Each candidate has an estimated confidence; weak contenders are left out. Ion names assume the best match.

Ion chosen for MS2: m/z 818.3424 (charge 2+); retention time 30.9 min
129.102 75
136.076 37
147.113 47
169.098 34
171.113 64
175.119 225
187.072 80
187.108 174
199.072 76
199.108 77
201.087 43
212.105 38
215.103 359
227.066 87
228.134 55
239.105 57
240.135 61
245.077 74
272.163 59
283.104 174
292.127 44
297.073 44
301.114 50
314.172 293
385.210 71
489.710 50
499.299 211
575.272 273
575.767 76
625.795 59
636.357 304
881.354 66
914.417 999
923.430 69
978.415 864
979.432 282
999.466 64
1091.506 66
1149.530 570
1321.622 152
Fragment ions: [(175.119, "y1"), (227.066, "b2-H2O"), (245.077, "b2"), (283.104, "int. EGN-H2O"), (301.114, "int. EGN"), (489.710, "y8++"), (881.354, "y7"), (914.417, "y8-CH4SO"), (978.415, "y8"), (1091.506, "y9")]
Putative peptide: EDEGNLPNANM[Oxidation]EMR, probability 55% / EDEGNLPNANMEM[Oxidation]R, probability 35%
Same sequence; the site is what is uncertain.
Protein: coproporphyrinogen oxidase (PANT1444_LOCUS7953, A0A7S0EH10)
Measured neutral mass: 1634.670 Da

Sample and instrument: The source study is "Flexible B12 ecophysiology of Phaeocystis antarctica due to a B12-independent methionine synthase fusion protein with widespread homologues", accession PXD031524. Sample: Phaeocystis antarctica. Protease used: trypsin. Tandem mass spectra were obtained on Q Exactive.